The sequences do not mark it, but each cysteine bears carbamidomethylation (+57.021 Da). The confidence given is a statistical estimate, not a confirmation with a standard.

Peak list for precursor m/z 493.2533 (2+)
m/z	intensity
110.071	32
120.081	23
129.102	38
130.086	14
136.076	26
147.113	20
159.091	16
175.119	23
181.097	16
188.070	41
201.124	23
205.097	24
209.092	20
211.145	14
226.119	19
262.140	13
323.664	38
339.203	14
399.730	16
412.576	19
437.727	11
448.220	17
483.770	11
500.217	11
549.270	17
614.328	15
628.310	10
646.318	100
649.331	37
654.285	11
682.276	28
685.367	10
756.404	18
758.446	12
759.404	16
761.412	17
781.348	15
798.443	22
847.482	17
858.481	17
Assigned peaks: [(147.113, "y1"), (262.140, "y2"), (448.220, "y3"), (549.270, "y4"), (646.318, "y5"), (323.664, "y5(2+)"), (759.404, "y6"), (129.102, "y1-18"), (130.086, "y1-17"), (628.310, "y5-18"), (209.092, "b2-18"), (500.217, "int(PTWD)"), (159.091, "imm W")]
Possible sequences: {"EPLPTWDK": "99%"}
Modified residues: none | Chemical formula: C46H68N10O14 | Monoisotopic mass: 984.4916 Da | Intensity explained: 38% | Bond coverage: 6 of 7 | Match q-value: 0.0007 | Order taken from the database: E1-P2

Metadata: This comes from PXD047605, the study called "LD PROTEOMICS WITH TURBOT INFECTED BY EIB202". The biological material was derived from Scophthalmus maximus. Sample conditions: material: liver lipid droplets; time: 48 hours post-injection; treatment: PBS injection (control). Digested with trypsin. Acquisition: HCD on Q Exactive HF.